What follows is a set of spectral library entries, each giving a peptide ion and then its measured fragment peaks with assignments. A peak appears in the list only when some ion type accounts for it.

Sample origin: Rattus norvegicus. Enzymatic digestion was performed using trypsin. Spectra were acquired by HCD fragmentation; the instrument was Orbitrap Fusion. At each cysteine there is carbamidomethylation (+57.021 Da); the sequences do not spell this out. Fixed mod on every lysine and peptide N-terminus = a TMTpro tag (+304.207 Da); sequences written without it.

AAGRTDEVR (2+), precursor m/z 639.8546
157.1084 29 y1-H2O
158.0924 178 y1-NH3
175.1190 625 y1
217.0821 26 int. TD
245.0768 74 int. DE
257.1606 112 y2-NH3
274.1872 999 y2
305.2142 83 whole tag
385.2191 83 y3-H2O
386.2032 28 y3-NH3
403.2297 648 y3
476.3153 41 a3
501.2303 40 y4-NH3
504.3100 350 b3
518.2568 53 y4
660.3998 67 b4
761.4471 32 b5
775.3946 69 y6
876.4750 155 b6
1005.5175 102 b7
ID confidence: 0.90

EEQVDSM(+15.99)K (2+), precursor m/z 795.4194
305.2142 484 whole tag
406.2622 247 a1
434.2568 793 b1
451.3197 632 y1
534.3571 358 y2-CH4SO
535.3044 161 a2
563.2994 657 b2
621.3892 995 y3-CH4SO
663.3639 201 a3
685.3874 206 y3
691.3582 851 b3
736.4162 498 y4-CH4SO
762.4313 421 a4
763.4207 676 parent-CH4SO^2
790.4263 438 b4
800.4139 79 y4
835.4846 204 y5-CH4SO
905.4530 999 b5
963.5408 95 y6-CH4SO
964.4913 119 a6
974.4727 94 b6-H2O
992.4860 240 b6
1075.5250 110 b7-CH4SO
1092.5894 123 y7-CH4SO
ID confidence: 0.99